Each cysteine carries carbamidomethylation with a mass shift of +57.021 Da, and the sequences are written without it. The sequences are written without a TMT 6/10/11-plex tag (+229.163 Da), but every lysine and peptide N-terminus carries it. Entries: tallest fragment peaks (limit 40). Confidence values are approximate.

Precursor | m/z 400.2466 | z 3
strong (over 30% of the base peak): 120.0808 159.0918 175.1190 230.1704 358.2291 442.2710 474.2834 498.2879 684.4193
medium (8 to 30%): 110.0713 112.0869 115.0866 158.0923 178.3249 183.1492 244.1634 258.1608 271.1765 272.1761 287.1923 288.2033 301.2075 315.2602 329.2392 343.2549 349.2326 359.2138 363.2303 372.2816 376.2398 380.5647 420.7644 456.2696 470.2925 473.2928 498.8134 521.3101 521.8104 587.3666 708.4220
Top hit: ERPIWLR
Confidence: high, 99%
Monoisotopic mass: 1197.7185 Da
Matched intensity: 56%
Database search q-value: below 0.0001
Precursor neutral mass: 1197.718 Da
Ions assigned: whole tag (230.17) | b2-NH3+ (498.29) | y1+ (175.12) | y3+ (474.28) | y5+ (684.42) | imm(W) (159.09) | b2++ (258.16) | b5++ (456.27) | y4+ (587.37) | y2+ (288.20) | b1+ (359.21) | imm(R-NH3) (112.09) | y1-NH3+ (158.09) | y2-NH3+ (271.18) | b4++ (363.23) | b4-NH3+ (708.42) | y6++ (420.76)

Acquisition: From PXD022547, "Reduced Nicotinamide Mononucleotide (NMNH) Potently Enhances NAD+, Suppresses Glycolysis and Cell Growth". Sampled organism(s): Homo sapiens. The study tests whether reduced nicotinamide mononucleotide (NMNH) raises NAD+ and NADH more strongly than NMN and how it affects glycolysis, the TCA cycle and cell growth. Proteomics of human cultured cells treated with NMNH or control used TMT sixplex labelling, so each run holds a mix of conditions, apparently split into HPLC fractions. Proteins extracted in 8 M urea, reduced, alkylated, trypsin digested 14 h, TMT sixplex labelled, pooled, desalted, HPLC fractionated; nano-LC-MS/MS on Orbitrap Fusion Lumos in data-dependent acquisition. Sample details: material: cultured cells. Digestion was done with trypsin. Which instrument and fragmentation? Orbitrap Fusion Lumos and HCD.